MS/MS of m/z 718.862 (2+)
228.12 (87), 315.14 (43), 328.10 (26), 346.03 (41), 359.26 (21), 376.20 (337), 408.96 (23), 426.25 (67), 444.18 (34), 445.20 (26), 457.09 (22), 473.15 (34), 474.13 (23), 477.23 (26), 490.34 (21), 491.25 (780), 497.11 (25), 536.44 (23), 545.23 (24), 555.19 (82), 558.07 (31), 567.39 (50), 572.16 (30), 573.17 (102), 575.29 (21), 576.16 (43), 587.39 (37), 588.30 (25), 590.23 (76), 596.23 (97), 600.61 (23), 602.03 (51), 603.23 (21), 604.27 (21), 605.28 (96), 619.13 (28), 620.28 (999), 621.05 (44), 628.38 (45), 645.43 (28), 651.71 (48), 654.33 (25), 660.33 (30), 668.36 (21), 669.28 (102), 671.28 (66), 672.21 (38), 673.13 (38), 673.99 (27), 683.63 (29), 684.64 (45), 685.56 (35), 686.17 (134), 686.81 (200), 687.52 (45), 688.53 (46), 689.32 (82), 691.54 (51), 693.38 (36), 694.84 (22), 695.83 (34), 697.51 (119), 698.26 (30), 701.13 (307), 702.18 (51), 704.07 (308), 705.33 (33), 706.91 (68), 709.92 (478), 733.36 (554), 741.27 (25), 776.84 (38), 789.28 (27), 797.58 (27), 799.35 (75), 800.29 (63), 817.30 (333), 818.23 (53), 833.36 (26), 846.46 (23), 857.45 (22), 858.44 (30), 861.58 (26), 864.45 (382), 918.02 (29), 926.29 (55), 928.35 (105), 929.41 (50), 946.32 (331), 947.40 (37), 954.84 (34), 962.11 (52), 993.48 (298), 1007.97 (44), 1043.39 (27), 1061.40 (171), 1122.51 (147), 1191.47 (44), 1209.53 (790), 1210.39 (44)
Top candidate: VQSEEMLEDK[TMT6plex] (high)
Mods: a TMT 6/10/11-plex tag on K10 | Chemical formula: C57[13C]4H102N13[15N]O23S | Source protein: Probable ATP-dependent RNA helicase DHX37 (DHX37, Q8IY37) | Organism: Homo sapiens
Peak identities:
mz,ion
228.12,b2
315.14,b3
376.20,y1
444.18,b4
491.25,y2
545.23,a5
555.19,b5-H2O
573.17,b5
596.23,y8-H2O^2
605.28,y8^2
620.28,y3
669.28,y9^2
686.17,b6-H2O
709.92,p-H2O^2
733.36,y4
799.35,b7-H2O
817.30,b7
818.23,b7 13C
846.46,y5-H2O
864.45,y5
928.35,b8-H2O
946.32,b8
947.40,b8 13C
993.48,y6
1043.39,b9-H2O
1061.40,b9
1122.51,y7
1191.47,y8-H2O
1209.53,y8
1210.39,y8 13C

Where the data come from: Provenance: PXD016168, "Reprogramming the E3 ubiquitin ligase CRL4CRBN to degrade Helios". Material from Homo sapiens was analysed. Recorded for this sample: run type: fraction series; strain: Jurkat; material: cells; health: T-cell acute lymphoblastic leukemia cell line; time: 4 hours; tmt channels: vehicle (DMSO) x3, ALV1 1 µM, ALV2 1 µM; fraction: 1. The digestion used trypsin. Setup: Orbitrap Fusion Lumos, CID. Fragment m/z values are accurate only to about 0.5.